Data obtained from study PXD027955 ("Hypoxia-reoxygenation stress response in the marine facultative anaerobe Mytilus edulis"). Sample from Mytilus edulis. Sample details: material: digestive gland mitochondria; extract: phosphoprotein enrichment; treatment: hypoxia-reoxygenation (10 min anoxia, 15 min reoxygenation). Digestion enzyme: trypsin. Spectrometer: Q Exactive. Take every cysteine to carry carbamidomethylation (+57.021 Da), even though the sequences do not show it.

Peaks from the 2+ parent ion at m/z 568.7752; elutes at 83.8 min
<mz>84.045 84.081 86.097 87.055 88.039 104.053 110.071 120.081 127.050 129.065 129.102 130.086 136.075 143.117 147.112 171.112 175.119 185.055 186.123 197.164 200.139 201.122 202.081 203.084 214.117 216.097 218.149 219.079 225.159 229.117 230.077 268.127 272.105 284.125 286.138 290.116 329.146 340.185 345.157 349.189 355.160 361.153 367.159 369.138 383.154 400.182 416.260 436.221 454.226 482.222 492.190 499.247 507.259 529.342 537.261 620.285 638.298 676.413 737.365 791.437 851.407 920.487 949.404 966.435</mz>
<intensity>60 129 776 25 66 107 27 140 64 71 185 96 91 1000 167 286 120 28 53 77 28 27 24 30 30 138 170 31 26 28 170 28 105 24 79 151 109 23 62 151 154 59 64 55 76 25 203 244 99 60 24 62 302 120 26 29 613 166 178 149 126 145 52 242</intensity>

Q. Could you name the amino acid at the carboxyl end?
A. Lysine (K)

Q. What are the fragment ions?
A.
* 147.112 = y1 +K
* 218.149 = y2 +A
* 349.189 = y3 +M
* 436.221 = y4 +S
* 507.259 = y5 +A
* 638.298 = y6 +M
* 737.365 = y7 +V
* 851.407 = y8 +N
* 966.435 = y9 +D
* 171.112 = b2 +GL
* 286.138 = b3 +D
* 400.182 = b4 +N
* 499.247 = b5 +V
* 129.102 = y1-18
* 130.086 = y1-17
* 200.139 = y2-18
* 201.122 = y2-17
* 620.285 = y6-18
* 949.404 = y9-17
* 268.127 = b3-18
* 383.154 = b4-17
* 482.222 = b5-17
* 143.117 = a2
* 186.123 = int(NV-28)
* 202.081 = int(DN-28)
* 203.084 = int(MA)
* 214.117 = int(NV)
* 219.079 = int(SM)
* 229.117 = int(LD)
* 230.077 = int(DN)
* 272.105 = int(MAS-18)
* 290.116 = int(MAS)
* 329.146 = int(DNV)
* 345.157 = int(NVM)
* 361.153 = int(ASMA)
* 84.081 = immonium K-17
* 86.097 = immonium L/I
* 87.055 = immonium N
* 88.039 = immonium D
* 104.053 = immonium M

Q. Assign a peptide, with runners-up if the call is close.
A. GLDNVMASMAK, 99%

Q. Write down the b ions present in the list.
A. b2, b3, b4 and b5.

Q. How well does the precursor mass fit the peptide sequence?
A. m/z calculated: 568.7756. Resulting error: -0.6 ppm.

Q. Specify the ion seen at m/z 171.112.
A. The ion b2 accounts for m/z 171.112: the first 2 residues (GL), charge 1+.